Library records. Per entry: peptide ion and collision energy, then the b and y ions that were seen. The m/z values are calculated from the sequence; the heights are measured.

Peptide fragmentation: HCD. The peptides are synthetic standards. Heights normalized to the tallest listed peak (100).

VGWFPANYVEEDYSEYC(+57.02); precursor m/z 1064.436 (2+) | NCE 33
- 157.097 -> 4 "b2"
- 179.048 -> 100 "y1"
- 342.112 -> 71 "y2"
- 343.176 -> 20 "b3"
- 490.245 -> 7 "b4"
- 558.186 -> 2 "y4"
- 587.298 -> 2 "b5"
- 658.335 -> 4 "b6"
- 772.378 -> 3 "b7"
- 935.441 -> 9 "b8"
- 1034.509 -> 15 "b9"
- 1163.552 -> 2 "b10"
- 1292.595 -> 1 "b11"
- 1407.622 -> 4 "b12"

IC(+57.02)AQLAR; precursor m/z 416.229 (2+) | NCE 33
- 175.119 -> 26 "y1"
- 246.156 -> 8 "y2"
- 274.122 -> 9 "b2"
- 345.159 -> 1 "b3"
- 359.240 -> 11 "y3"
- 359.687 -> 3 "y6++"
- 473.218 -> 2 "b4"
- 487.299 -> 19 "y4"
- 558.336 -> 95 "y5"
- 718.366 -> 100 "y6"

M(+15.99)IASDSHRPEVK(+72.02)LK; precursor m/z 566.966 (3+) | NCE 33
- 147.113 -> 13 "y1"
- 260.197 -> 8 "y2"
- 261.127 -> 10 "b2"
- 332.164 -> 7 "b3"
- 393.242 -> 1 "y6++"
- 419.196 -> 1 "b4"
- 460.313 -> 6 "y3"
- 471.293 -> 1 "y7++"
- 539.822 -> 6 "y8++"
- 559.381 -> 4 "y4"
- 583.338 -> 24 "y9++"
- 640.852 -> 9 "y10++"
- 684.367 -> 35 "y11++"
- 719.886 -> 100 "y12++"
- 776.428 -> 9 "y13++"
- 785.477 -> 8 "y6"
- 941.578 -> 3 "y7"

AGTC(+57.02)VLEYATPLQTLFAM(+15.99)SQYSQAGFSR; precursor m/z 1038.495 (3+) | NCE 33
- 175.119 -> 17 "y1"
- 230.114 -> 10 "b3"
- 262.151 -> 33 "y2"
- 409.219 -> 14 "y3"
- 466.241 -> 55 "y4"
- 537.278 -> 53 "y5"
- 665.337 -> 25 "y6"
- 748.335 -> 4 "y13++"
- 752.369 -> 85 "y7"
- 894.403 -> 4 "b8"
- 915.432 -> 82 "y8"
- 919.431 -> 3 "y16++"
- 1043.490 -> 42 "y9"
- 1130.522 -> 100 "y10"
- 1277.558 -> 33 "y11"
- 1348.595 -> 42 "y12"
- 1495.663 -> 48 "y13"
- 1608.748 -> 11 "y14"
- 1709.795 -> 12 "y15"

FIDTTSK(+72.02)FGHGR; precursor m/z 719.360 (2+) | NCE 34
- 175.119 -> 11 "y1"
- 232.140 -> 13 "y2"
- 261.160 -> 15 "b2"
- 369.199 -> 8 "y3"
- 376.187 -> 13 "b3"
- 387.206 -> 2 "y6++"
- 426.221 -> 22 "y4"
- 430.722 -> 3 "y7++"
- 477.234 -> 4 "b4"
- 481.246 -> 5 "y8++"
- 531.770 -> 7 "y9++"
- 573.289 -> 27 "y5"
- 589.283 -> 8 "y10++"
- 645.826 -> 4 "y11++"
- 773.405 -> 18 "y6"
- 860.437 -> 39 "y7"
- 961.485 -> 34 "y8"
- 1062.533 -> 35 "y9"
- 1177.560 -> 100 "y10"
- 1290.644 -> 5 "y11"

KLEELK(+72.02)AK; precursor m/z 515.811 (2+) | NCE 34
- 147.113 -> 19 "y1"
- 218.150 -> 20 "y2"
- 242.186 -> 9 "b2"
- 371.229 -> 3 "b3"
- 418.266 -> 27 "y3"
- 500.271 -> 2 "b4"
- 531.350 -> 21 "y4"
- 613.356 -> 7 "b5"
- 660.393 -> 23 "y5"
- 789.435 -> 100 "y6"
- 813.472 -> 6 "b6"
- 884.509 -> 8 "b7"
- 902.519 -> 86 "y7"

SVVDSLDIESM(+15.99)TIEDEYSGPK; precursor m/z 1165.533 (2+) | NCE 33
- 187.108 -> 100 "b2"
- 244.166 -> 15 "y2"
- 286.176 -> 12 "b3"
- 301.187 -> 40 "y3"
- 388.219 -> 62 "y4"
- 401.203 -> 34 "b4"
- 488.235 -> 20 "b5"
- 551.282 -> 47 "y5"
- 680.325 -> 61 "y6"
- 716.346 -> 27 "b7"
- 795.352 -> 45 "y7"
- 924.395 -> 71 "y8"
- 958.473 -> 20 "b9"
- 1037.479 -> 29 "y9"
- 1138.526 -> 53 "y10"
- 1285.562 -> 13 "y11"
- 1372.594 -> 45 "y12"
- 1501.636 -> 53 "y13"
- 1729.747 -> 21 "y15"

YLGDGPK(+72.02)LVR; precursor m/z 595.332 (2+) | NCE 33
- 175.119 -> 9 "y1"
- 274.187 -> 5 "y2"
- 277.155 -> 11 "b2"
- 334.176 -> 2 "b3"
- 342.724 -> 3 "y5++"
- 371.235 -> 4 "y6++"
- 387.271 -> 5 "y3"
- 428.748 -> 1 "y7++"
- 449.203 -> 1 "b4"
- 457.259 -> 1 "y8++"
- 506.225 -> 1 "b5"
- 513.801 -> 1 "y9++"
- 587.388 -> 2 "y4"
- 684.440 -> 10 "y5"
- 741.462 -> 51 "y6"
- 856.489 -> 11 "y7"
- 913.510 -> 100 "y8"
- 1026.594 -> 13 "y9"

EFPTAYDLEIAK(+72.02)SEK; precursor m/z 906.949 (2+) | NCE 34
- 147.113 -> 42 "y1"
- 277.118 -> 32 "b2"
- 363.187 -> 63 "y3"
- 563.304 -> 60 "y4"
- 634.341 -> 69 "y5"
- 747.425 -> 66 "y6"
- 768.893 -> 26 "y13++"
- 876.467 -> 65 "y7"
- 989.551 -> 50 "y8"
- 1104.578 -> 100 "y9"
- 1267.642 -> 100 "y10"
- 1338.679 -> 84 "y11"
- 1439.726 -> 45 "y12"
- 1536.779 -> 33 "y13"